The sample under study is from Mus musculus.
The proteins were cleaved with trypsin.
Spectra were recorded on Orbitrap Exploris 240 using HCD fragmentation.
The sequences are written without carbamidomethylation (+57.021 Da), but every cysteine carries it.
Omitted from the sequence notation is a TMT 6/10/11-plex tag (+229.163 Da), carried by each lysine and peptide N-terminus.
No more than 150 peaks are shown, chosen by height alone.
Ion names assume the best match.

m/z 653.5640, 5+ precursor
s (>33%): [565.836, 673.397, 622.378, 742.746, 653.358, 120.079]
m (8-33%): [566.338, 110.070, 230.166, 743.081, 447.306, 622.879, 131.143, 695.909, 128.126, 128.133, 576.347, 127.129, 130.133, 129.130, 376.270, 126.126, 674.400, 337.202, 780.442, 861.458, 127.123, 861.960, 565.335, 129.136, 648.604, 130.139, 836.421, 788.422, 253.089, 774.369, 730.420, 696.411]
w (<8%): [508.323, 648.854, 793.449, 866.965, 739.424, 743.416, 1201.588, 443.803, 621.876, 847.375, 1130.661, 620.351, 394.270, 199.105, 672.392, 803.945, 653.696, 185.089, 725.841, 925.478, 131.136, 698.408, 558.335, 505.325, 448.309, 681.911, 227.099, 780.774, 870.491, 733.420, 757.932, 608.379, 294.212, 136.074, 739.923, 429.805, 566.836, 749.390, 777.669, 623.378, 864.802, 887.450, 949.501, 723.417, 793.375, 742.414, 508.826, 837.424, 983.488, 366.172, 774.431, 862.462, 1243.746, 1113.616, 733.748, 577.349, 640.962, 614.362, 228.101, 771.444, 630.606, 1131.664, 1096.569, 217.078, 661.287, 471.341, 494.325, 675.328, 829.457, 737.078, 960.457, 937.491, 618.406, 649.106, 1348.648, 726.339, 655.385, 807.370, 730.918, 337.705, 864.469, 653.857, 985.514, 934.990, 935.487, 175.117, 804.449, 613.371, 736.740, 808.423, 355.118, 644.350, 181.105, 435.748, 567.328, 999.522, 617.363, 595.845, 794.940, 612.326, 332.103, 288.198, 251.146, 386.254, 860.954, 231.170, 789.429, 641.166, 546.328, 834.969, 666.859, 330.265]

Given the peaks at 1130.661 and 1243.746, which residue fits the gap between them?
With a residue mass of 113.084, leucine or isoleucine (L/I) matches the gap of 113.085.

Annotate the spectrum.
110.070 [imm H] | 120.079 [imm F] | 126.126 [tag reporter] | 127.123 [tag reporter] | 127.129 [tag reporter] | 128.126 [tag reporter] | 128.133 [tag reporter] | 129.130 [tag reporter] | 129.136 [tag reporter] | 130.133 [tag reporter] | 130.139 [tag reporter] | 131.136 [tag reporter] | 131.143 [tag reporter] | 199.105 [internal PE-28] | 217.078 [internal SE] | 227.099 [internal PE] | 230.166 [intact tag] | 231.170 [intact tag 13C] | 251.146 [internal IH] | 253.089 [internal HD] | 294.212 [b1^2] | 332.103 [internal SED] | 337.202 [y4^2] | 337.705 [y4^2 13C] | 366.172 [internal IHD] | 376.270 [y1] | 394.270 [b3^2] | 443.803 [b4^2] | 447.306 [y2] | 448.309 [y2 13C] | 471.341 [internal KI] | 505.325 [internal FK] | 508.323 [b5^2] | 508.826 [b5^2 13C] | 558.335 [y3-18] | 565.836 [b6^2] | 566.338 [b6^2 13C] | 566.836 [b6^2 13C2] | 576.347 [y3] | 577.349 [y3 13C] | 613.371 [b7-18^2] | 618.406 [internal FKI] | 620.351 [internal DFK] | 622.378 [b7^2] | 622.879 [b7^2 13C] | 623.378 [b7^2 13C2] | 655.385 [y4-18] | 673.397 [y4] | 674.400 [y4 13C] | 695.909 [b8^2] | 696.411 [b8^2 13C] | 698.408 [y8^2] | 730.420 [b9-18^2] | 730.918 [b9-18^2 13C] | 739.424 [b9^2] | 739.923 [b9^2 13C] | 742.746 [b13^3] | 743.081 [b13^3 13C] | 743.416 [b13^3 13C2] | 749.390 [internal EDFK] | 780.442 [b14^3] | 780.774 [b14^3 13C] | 788.422 [y5] | 789.429 [y5 13C] | 794.940 [b10-18^2] | 803.945 [b10^2] | 804.449 [b10^2 13C] | 829.457 [y10^2] | 861.458 [b11^2] | 861.960 [b11^2 13C] | 862.462 [b11^2 13C2] | 864.469 [b16^3] | 864.802 [b16^3 13C] | 925.478 [y6] | 934.990 [b12^2] | 935.487 [b12^2 13C] | 937.491 [y12^2] | 1113.616 [b13^2] | 1130.661 [b6] | 1131.664 [b6 13C] | 1243.746 [b7]

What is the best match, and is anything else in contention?
KVTVEDLFSEDFKIHDPEAK (99%)

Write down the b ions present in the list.
b1, b3, b4, b5, b6, b7, b8, b9, b10, b11, b12, b13, b14 and b16.

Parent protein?
A-type potassium channel modulatory protein DPP6 (Dpp6, Q9Z218), residues 69 to 88.

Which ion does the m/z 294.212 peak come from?
m/z 294.212 is due to b1^2, that is, the first residue (K), charge 2+.